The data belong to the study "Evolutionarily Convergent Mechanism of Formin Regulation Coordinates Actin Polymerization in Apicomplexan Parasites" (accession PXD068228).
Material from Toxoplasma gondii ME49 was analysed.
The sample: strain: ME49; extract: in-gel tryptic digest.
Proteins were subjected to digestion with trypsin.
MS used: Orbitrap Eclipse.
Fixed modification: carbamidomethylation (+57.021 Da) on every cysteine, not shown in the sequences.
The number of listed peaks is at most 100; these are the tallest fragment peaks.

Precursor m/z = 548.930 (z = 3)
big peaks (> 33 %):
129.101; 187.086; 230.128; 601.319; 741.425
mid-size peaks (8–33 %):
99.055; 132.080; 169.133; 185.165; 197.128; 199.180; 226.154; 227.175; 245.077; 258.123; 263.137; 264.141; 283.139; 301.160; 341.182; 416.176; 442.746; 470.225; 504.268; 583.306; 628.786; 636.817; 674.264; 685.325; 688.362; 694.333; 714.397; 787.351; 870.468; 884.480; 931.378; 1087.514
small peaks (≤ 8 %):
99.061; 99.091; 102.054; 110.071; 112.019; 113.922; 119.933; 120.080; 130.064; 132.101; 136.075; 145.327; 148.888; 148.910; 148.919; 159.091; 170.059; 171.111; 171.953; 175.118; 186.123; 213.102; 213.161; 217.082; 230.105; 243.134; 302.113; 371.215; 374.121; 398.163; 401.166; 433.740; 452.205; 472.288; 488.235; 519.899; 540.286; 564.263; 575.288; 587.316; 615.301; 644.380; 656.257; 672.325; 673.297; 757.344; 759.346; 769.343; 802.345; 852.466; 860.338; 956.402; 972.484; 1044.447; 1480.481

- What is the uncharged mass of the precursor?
  Computed: 1643.768 Da. Method: (m/z − 1.00728) × 3.

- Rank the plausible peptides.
  #1 AWDGKDEELPKDEL, 99%

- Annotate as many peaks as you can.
  E immonium 102.054, y1 132.101, W immonium 159.091, a2 230.128, y2-H2O 243.134, b2 258.123, y5++ 301.160, internal-PKD 341.182, internal-DEE 374.121, internal-DGKD 416.176, internal-PKDE 470.225, y4 504.268, y5-H2O 583.306, y5 601.319, y11++ 636.817, b6-NH3 656.257, b6 673.297, y12-H2O++ 685.325, y12++ 694.333, y6 714.397, b13++ 757.344, b7 802.345, b8 931.378, y8 972.484, b9 1044.447, y9 1087.514